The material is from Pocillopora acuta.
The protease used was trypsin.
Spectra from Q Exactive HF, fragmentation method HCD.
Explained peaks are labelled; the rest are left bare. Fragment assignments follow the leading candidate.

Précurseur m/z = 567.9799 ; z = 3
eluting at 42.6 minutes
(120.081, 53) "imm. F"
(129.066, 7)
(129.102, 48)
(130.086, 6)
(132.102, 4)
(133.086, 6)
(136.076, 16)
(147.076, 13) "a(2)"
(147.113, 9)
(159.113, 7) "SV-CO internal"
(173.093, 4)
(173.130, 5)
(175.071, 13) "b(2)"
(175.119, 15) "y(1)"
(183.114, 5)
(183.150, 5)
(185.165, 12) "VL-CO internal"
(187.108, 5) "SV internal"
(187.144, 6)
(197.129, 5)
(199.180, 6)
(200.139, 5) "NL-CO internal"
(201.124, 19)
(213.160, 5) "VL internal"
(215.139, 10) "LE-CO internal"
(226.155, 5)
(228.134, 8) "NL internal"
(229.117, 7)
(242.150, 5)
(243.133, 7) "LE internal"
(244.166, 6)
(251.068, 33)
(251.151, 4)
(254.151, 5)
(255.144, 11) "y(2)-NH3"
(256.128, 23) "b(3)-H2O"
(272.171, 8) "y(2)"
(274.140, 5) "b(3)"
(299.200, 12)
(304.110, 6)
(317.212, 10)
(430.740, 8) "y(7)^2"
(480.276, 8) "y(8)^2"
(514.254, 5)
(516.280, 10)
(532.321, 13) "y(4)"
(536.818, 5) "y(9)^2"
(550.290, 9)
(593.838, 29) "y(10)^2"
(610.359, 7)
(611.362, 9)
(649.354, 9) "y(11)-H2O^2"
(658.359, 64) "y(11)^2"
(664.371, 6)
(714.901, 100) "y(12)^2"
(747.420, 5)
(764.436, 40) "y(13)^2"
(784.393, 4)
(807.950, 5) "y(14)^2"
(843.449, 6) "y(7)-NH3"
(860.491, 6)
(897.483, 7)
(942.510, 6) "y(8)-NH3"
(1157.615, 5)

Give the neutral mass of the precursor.
Evaluating 3 × (m/z − 1.00728) gives 1700.918 Da.

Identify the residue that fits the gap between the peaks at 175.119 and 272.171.
The residue mass of proline (P) is 97.053, which matches the gap of 97.052.

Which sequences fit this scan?
SSVLENLVGRDFLPR (99%)

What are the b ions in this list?
b2 and b3.

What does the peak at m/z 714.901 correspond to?
Peak m/z 714.901 -> y(12)^2: the last 12 residues (LENLVGRDFLPR), charge 2+.

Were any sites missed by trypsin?
1, located after R10.